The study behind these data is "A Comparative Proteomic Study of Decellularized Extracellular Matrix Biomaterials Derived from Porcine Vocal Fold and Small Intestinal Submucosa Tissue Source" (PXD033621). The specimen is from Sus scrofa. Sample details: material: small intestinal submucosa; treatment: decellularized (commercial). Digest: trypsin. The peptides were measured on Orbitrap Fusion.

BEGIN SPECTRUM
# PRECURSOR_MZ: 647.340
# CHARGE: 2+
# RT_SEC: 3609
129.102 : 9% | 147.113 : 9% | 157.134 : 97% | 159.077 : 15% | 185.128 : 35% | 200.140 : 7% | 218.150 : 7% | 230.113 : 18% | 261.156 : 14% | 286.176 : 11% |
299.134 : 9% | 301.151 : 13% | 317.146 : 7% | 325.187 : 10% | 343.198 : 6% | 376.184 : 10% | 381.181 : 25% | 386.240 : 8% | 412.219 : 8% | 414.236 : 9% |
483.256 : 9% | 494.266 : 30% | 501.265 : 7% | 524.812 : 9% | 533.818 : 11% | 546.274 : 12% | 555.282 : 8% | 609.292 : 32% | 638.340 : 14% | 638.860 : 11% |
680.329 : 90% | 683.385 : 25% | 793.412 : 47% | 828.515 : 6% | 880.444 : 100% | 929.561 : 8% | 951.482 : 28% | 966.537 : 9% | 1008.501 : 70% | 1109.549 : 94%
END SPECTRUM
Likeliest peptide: AITGASLADIM[Dioxidation]AK (90%)
Modifications: dioxidation on M11 | Explained intensity: 86% | Backbone bonds with an ion: 11 of 12 | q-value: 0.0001 | Protein: Large ribosomal subunit protein eL24 (RPL24, A0A8D1V0U5) | Location: 141-153 | Observed mass: 1292.665 Da
Labelled peaks: 129.10 = y1-H2O; 147.11 = y1; 157.13 = a2; 159.08 = TG internal; 185.13 = b2; 200.14 = y2-H2O; 218.15 = y2; 230.11 = TGA internal; 286.18 = b3; 317.15 = TGAS internal; 325.19 = b4-H2O; 343.20 = b4; 381.18 = y3; 386.24 = a5; 414.24 = b5; 483.26 = b6-H2O; 494.27 = y4; 501.27 = b6; 546.27 = y11-H2O 2+; 555.28 = y11 2+; 609.29 = y5; 638.34 = precursor-H2O 2+; 680.33 = y6; 793.41 = y7; 880.44 = y8; 951.48 = y9; 1008.50 = y10; 1109.55 = y11